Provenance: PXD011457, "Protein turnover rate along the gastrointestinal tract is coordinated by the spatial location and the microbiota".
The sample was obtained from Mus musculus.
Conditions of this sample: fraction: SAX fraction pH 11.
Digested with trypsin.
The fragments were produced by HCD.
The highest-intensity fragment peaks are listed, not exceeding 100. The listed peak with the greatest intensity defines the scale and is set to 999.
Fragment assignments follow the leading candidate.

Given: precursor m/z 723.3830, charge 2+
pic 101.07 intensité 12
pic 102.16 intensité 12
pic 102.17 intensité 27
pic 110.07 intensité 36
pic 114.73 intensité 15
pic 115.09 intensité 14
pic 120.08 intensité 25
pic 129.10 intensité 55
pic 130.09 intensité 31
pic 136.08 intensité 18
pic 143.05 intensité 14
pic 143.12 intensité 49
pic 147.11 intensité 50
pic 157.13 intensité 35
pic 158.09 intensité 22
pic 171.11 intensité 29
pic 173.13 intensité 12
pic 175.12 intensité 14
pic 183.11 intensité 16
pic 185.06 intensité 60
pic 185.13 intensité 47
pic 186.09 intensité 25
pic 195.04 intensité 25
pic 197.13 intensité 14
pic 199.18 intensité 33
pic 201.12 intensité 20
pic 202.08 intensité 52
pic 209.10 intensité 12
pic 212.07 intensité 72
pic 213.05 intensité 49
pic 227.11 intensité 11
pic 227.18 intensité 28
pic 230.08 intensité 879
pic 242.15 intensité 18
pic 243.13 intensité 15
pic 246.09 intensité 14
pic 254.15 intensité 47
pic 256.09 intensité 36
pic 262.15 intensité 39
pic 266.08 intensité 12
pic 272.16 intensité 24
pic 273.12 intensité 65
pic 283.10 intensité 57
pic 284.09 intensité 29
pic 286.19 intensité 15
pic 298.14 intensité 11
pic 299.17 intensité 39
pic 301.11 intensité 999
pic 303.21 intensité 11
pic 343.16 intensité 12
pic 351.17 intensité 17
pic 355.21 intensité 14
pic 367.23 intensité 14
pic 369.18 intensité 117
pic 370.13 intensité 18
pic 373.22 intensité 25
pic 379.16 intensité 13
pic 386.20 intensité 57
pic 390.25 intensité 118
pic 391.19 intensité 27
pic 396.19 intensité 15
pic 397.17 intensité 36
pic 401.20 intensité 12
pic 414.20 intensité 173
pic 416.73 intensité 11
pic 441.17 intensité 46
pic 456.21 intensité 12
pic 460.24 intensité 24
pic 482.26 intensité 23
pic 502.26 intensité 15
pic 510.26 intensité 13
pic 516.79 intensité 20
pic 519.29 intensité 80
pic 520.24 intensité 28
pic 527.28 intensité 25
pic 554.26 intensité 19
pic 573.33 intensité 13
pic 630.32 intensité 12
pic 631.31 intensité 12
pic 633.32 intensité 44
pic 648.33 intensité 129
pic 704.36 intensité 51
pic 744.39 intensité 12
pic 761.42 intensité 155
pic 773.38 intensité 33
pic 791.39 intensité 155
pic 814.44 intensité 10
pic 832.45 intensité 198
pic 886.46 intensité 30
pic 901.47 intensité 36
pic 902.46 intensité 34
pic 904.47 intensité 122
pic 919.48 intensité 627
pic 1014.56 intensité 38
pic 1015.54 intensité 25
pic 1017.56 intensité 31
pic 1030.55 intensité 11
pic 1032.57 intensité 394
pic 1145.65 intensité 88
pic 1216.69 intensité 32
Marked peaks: 129.10: y1-H2O, 130.09: y1-NH3, 147.11: y1, 157.13: internal AL-CO, 158.09: internal NA-CO, 173.13: internal LS-CO, 183.11: internal LS-H2O, 185.13: internal AL, 186.09: internal NA, 199.18: internal LL-CO, 201.12: internal LS, 202.08: a2, 212.07: b2-H2O, 213.05: b2-NH3, 227.18: internal LL, 230.08: b2, 243.13: internal IE, 254.15: internal LSA-H2O, 272.16: internal LSA, 273.12: a3, 283.10: b3-H2O, 284.09: b3-NH3, 286.19: y2-NH3, 299.17: internal NAL, 301.11: b3, 303.21: y2, 373.22: y3-NH3, 386.20: a4, 390.25: y3, 396.19: b4-H2O, 397.17: b4-NH3, 401.20: internal SAIE, 414.20: b4, 416.73: y7^2, 460.24: y8^2, 502.26: y4-NH3, 510.26: b5-NH3, 516.79: y9^2, 519.29: y4, 527.28: b5, 573.33: y10^2, 630.32: y5-H2O, 631.31: y5-NH3, 648.33: y5, 744.39: y6-NH3, 761.42: y6, 814.44: y7-H2O, 832.45: y7, 901.47: y8-H2O, 902.46: y8-NH3, 919.48: y8, 1014.56: y9-H2O, 1015.54: y9-NH3, 1032.57: y9, 1145.65: y10, 1216.69: y11
Assignment: DNALLSAIEESRK
Estimated probability: 0.99
Other candidates: none found
Calculated mass: 1444.7522 Da
Share of listed intensity explained: 79%
Bonds covered: 11 of 12